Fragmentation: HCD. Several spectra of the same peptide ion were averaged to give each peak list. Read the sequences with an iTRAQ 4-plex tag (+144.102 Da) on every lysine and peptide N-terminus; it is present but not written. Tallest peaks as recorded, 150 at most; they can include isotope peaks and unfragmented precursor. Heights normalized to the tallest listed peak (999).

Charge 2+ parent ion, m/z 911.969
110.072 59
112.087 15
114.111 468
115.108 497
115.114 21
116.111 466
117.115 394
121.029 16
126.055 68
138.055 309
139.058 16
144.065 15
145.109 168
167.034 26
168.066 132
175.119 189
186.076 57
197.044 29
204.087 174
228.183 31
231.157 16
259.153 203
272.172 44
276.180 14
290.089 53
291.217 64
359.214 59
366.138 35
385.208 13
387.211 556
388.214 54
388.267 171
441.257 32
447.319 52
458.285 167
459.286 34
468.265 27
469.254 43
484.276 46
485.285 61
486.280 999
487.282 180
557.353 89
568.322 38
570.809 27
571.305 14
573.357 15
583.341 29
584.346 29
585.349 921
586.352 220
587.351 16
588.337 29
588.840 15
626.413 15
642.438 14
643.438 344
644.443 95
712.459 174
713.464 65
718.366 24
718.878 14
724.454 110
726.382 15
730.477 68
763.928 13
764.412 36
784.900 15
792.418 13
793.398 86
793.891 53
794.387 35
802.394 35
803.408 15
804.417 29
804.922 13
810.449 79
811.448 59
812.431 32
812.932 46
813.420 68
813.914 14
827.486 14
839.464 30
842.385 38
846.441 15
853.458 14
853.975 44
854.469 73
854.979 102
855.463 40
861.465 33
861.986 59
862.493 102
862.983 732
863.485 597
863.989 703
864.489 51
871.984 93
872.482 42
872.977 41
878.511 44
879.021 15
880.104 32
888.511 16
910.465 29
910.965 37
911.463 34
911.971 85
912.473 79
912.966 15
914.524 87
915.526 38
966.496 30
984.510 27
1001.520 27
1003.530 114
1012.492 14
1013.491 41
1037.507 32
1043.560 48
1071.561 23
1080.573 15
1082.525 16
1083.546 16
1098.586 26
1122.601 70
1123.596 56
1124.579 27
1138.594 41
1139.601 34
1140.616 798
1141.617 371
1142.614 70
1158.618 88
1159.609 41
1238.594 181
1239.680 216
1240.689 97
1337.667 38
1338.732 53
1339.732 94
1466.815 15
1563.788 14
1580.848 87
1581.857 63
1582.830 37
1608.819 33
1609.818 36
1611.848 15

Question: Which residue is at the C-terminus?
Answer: The residue is arginine (R).

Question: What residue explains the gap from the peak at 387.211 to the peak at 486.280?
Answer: Spacing 99.069 -> valine (V), residue mass 99.068.

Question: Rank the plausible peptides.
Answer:
#1 NQVVPESDS(+79.97)PVKR (99%)

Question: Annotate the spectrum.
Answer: imm. R-NH3 = 112.087 | reporter = 114.111 | reporter = 115.108 | reporter = 115.114 | reporter = 116.111 | reporter = 117.115 | cleaved tag = 145.109 | y1+ = 175.119 | a1+ = 231.157 | b1+ = 259.153 | a2+ = 359.214 | b2+ = 387.211 | b2+ iso1 = 388.214 | y2+ = 447.319 | a3+ = 458.285 | a3+ iso1 = 459.286 | b3-H2O+ = 468.265 | b3-NH3+ = 469.254 | b3+ = 486.280 | b3+ iso1 = 487.282 | a4+ = 557.353 | b4-NH3+ = 568.322 | y9-H3PO4++ = 570.809 | y9-H3PO4++ iso1 = 571.305 | b4+ = 585.349 | b4+ iso1 = 586.352 | b4+ iso2 = 587.351 | y4-NH3+ = 626.413 | y4+ = 643.438 | y4+ iso1 = 644.443 | y5-H3PO4+ = 712.459 | y5-H3PO4+ iso1 = 713.464 | y6-H3PO4+ = 827.486 | precursor-H3PO4++ = 862.983 | precursor-H3PO4++ iso1 = 863.485 | precursor-H3PO4++ iso2 = 863.989 | precursor-H3PO4++ iso3 = 864.489 | precursor++ = 911.971 | precursor++ iso1 = 912.473 | precursor++ iso2 = 912.966 | y7-H3PO4+ = 914.524 | y7-H3PO4+ iso1 = 915.526 | y7+ = 1012.492 | y8-H3PO4+ = 1043.560 | b9-H3PO4+ = 1082.525 | b9-H3PO4+ iso1 = 1083.546 | y9-H3PO4+ = 1140.616 | y9-H3PO4+ iso1 = 1141.617 | y9-H3PO4+ iso2 = 1142.614 | y9+ = 1238.594 | y10-H3PO4+ = 1239.680 | y10-H3PO4+ iso1 = 1240.689 | y10+ = 1337.667 | y12-H3PO4+ = 1466.815

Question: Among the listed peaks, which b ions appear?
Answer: b1, b2, b3 and b4.